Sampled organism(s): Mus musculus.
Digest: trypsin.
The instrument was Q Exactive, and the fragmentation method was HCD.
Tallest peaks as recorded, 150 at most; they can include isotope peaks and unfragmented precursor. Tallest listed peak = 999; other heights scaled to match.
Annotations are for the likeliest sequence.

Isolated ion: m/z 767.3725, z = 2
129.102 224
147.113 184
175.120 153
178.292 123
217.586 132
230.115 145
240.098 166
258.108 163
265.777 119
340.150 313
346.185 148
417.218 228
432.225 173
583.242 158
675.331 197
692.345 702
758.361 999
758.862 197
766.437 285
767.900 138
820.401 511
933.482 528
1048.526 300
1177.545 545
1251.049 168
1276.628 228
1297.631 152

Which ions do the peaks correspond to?
175.120	y1
346.185	y3
417.218	y4
692.345	y6
820.401	y7
933.482	y8
1048.526	y9
1177.545	y10
1276.628	y11
258.108	b2
675.331	y6-NH3
240.098	b2-H2O
340.150	b3-NH3
583.242	b5-H2O
230.115	a2
758.361	prec-H2O++
758.862	prec-H2O++ M+1

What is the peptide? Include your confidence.
QEVEDLQFQAGNR
Conf.: 99%